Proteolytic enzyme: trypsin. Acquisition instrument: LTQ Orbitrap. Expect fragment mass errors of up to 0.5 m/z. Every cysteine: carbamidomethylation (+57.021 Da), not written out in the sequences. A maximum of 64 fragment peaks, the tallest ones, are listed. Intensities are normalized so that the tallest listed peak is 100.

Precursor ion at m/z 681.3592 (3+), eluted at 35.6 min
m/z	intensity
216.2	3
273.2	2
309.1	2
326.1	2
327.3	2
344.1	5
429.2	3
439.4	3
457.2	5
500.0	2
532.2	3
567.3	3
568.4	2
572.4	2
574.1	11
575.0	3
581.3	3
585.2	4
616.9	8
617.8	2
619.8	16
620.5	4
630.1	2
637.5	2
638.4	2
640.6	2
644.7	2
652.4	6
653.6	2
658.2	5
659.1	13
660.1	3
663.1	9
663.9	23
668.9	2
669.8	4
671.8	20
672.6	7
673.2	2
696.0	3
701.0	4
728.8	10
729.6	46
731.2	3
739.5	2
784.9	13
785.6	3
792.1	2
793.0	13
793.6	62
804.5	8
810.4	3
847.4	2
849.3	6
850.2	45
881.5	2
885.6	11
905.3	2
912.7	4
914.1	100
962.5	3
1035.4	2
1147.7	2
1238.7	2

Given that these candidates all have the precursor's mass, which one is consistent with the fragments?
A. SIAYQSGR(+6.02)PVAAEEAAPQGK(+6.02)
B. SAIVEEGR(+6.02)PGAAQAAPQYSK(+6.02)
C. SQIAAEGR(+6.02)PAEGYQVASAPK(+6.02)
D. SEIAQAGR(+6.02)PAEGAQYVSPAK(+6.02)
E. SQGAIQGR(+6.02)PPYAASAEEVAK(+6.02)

Best fit: E
How many b and y ions does each candidate match? 4 for A, 4 for B, 3 for C, 0 for D and 23 for E.

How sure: 0.99
Ions assigned: 914.1 (y18^2), 793.6 (y15^2), 729.6 (y14^2), 850.2 (y16^2), 619.8 (y12^2), 784.9 (y15-H2O^2 or y15-NH3^2), 885.6 (y17^2), 616.9 (b12^2), 804.5 (b8), 457.2 (b5), 344.1 (b4), 701.0 (y13^2), 585.2 (b6), 810.4 (y8), 216.2 (b2), 696.0 (b14^2), 739.5 (y7), 881.5 (y9), 326.1 (b4-H2O), 273.2 (b3), 500.0 (b10^2), 1238.7 (y12)